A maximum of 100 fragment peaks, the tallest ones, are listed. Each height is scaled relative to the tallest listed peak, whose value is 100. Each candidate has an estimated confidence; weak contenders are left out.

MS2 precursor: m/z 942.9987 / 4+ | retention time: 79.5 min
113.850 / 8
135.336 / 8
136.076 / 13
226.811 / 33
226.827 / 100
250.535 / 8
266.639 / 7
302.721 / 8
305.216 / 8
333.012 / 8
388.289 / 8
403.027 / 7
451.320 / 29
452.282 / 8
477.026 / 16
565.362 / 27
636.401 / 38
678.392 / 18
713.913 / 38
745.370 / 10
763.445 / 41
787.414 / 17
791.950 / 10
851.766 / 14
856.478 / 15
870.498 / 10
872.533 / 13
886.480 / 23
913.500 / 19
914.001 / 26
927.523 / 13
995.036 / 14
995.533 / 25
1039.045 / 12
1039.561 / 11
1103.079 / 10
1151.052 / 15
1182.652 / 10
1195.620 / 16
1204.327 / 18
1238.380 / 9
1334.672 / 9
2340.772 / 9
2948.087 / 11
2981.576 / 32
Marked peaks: 451.320 (y1+ +K(+304.21)), 565.362 (y2+ +N), 636.401 (y3+ +A), 870.498 (y5+ +SF), 678.392 (b7++), 713.913 (b8++ +A), 763.445 (b9++ +V), 791.950 (b10++ +G), 856.478 (b11++ +E), 913.500 (b12++ +N), 995.036 (b13++ +Y), 136.076 (Imm-Y), 305.216 (whole tag), 914.001 (b12++ 13C), 995.533 (b13++ 13C)
ID: (+304.21)-DSGK(+304.21)PVYAVGENYSQGQYYLASFANK(+304.21)
Assignment confidence: 90%
Modified residues: a TMTpro tag on the N-terminus, a TMTpro tag on K4 and a TMTpro tag on K26 | Calculated mass: 3767.9617 Da | Matched intensity: 41% | Cleavages seen: 11 of 25 | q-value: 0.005 | Neutral mass: 3767.966 Da

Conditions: Digest: trypsin. MS/MS acquired on Orbitrap Fusion Lumos.